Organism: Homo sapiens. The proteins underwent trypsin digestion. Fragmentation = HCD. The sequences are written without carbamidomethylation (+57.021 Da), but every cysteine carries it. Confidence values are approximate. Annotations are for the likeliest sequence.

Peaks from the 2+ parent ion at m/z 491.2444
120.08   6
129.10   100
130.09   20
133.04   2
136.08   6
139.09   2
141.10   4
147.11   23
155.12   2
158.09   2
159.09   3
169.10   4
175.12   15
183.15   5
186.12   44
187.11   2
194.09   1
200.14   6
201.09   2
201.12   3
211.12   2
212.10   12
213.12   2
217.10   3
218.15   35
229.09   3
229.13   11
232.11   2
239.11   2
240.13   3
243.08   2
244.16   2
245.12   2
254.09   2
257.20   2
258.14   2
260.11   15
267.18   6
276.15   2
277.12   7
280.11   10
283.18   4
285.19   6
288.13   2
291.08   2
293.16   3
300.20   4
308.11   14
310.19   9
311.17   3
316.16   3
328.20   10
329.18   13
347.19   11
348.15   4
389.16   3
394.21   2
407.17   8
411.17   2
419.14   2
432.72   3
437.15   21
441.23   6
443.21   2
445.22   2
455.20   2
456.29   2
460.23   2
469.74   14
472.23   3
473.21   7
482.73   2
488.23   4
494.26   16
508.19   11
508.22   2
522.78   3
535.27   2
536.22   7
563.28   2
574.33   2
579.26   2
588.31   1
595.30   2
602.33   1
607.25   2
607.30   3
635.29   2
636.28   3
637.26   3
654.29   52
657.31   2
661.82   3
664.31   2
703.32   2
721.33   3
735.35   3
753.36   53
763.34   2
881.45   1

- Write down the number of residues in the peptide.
  8 residues.

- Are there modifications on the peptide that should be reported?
  Yes, report carbamylation on the N-terminus.

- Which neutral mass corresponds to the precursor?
  The m/z less the proton mass (1.00728), all multiplied by 2, is 980.474 Da.

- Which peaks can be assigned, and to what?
  129.10,y1-H2O
753.36,y6
654.29,y5
218.15,y2
147.11,y1
437.15,int CFE
130.09,y1-NH3
494.26,y4
260.11,int VC
308.11,int CF
329.18,y3-H2O
212.10,b2-NH3
347.19,y3
229.13,b2
508.19,int CFEA
280.11,int CF-CO
328.20,b3
310.19,b3-H2O
407.17,int VCF
277.12,int FE
536.22,int VCFE
120.08,immonium F
441.23,y7^2+
200.14,y2-H2O
348.15,int FEA
488.23,b4
300.20,a3
636.28,y5-H2O
735.35,y6-H2O
311.17,b3-NH3
432.72,y7-NH3^2+
637.26,y5-NH3
201.12,y2-NH3
607.30,a5
133.04,immonium C(cam)
635.29,b5
201.09,int EA
419.14,int CFE-H2O
482.73,p-NH3^2+
211.12,b2-H2O
232.11,int VC-CO
460.23,a4
535.27,int KVCF
881.45,y7

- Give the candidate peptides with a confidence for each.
  [Carbamyl]-GKVCFEAK, probability 99%